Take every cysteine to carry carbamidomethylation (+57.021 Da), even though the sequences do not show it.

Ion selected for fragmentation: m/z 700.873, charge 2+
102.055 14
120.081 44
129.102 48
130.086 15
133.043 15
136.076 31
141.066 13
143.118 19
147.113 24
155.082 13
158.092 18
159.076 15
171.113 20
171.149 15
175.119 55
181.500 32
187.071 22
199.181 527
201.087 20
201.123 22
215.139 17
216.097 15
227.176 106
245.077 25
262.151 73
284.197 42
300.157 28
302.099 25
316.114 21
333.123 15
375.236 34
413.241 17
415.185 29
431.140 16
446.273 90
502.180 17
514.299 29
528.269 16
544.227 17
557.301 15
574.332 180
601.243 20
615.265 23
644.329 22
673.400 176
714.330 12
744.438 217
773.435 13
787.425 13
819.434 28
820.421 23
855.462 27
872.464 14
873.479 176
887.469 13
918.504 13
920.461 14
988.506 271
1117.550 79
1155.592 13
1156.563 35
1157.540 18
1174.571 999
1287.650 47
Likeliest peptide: IIGQ[+0.9840]DEAVQAISR, very high
PTMs: deamidation on Q4; Molecular formula: C59H101N17O22; Bond coverage: 12 of 12; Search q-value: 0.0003; Neutral mass: 1399.731 Da; Stretches of unproven order: none
Interpreted peaks: 175.119 (y1), 262.151 (y2), 375.236 (y3), 446.273 (y4), 574.332 (y5), 673.400 (y6), 744.438 (y7), 873.479 (y8), 988.506 (y9), 1117.550 (y10), 1174.571 (y11), 1287.650 (y12), 644.329 (y12²⁺), 227.176 (b2), 284.197 (b3), 413.241 (b4), 528.269 (b5), 158.092 (y1-NH3), 557.301 (y5-NH3), 855.462 (y8-H2O), 1156.563 (y11-H2O), 1157.540 (y11-NH3), 199.181 (a2), 143.118 (int. IG-CO), 159.076 (int. GQ[+0.9840]-CO), 171.113 (int. IG), 187.071 (int. GQ[+0.9840]), 201.087 (int. EA), 201.123 (int. IS), 245.077 (int. Q[+0.9840]D), 300.157 (int. IGQ[+0.9840]), 302.099 (int. GQ[+0.9840]D), 316.114 (int. DEA), 415.185 (int. IGQ[+0.9840]D), 431.140 (int. GQ[+0.9840]DE), 102.055 (E immonium)

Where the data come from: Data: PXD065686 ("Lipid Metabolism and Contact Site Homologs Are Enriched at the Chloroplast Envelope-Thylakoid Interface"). Source species: Lathyrus oleraceus. Recorded for this sample: material: chloroplast membrane fraction; extract: sucrose gradient membrane fraction, in-gel tryptic digest. Proteins were cut into peptides with trypsin. Run on Orbitrap Eclipse.